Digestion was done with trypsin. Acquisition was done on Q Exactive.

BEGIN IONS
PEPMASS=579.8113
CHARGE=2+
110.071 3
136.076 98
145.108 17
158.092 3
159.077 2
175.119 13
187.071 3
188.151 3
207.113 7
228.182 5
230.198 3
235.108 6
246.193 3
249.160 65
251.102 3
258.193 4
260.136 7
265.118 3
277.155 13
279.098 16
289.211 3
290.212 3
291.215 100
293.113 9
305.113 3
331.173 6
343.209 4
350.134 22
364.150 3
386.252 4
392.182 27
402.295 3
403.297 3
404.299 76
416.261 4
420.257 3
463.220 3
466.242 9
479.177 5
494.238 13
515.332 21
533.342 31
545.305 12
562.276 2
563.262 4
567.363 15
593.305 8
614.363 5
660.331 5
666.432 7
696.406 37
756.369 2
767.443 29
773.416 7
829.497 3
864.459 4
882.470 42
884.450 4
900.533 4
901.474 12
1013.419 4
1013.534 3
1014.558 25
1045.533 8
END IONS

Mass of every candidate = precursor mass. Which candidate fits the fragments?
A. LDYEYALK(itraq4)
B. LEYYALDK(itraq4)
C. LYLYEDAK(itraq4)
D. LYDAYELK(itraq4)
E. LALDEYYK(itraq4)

Option: D; peptide: LYDAYELK(itraq4).

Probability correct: 0.99
Fragment assignments: 291.215 y(1), 404.299 y(2), 533.342 y(3), 696.406 y(4), 767.443 y(5), 882.470 y(6), 1045.533 y(7), 277.155 b(2), 392.182 b(3), 463.220 b(4), 515.332 y(3)-H2O, 864.459 y(6)-H2O, 249.160 a(2), 159.077 DA-CO internal, 187.071 DA internal, 207.113 AY-CO internal, 235.108 AY internal, 251.102 YD-CO internal, 265.118 YE-CO internal, 279.098 YD internal, 293.113 YE internal, 350.134 YDA internal, 364.150 AYE internal, 479.177 DAYE internal, 136.076 immonium Y, 145.108 whole tag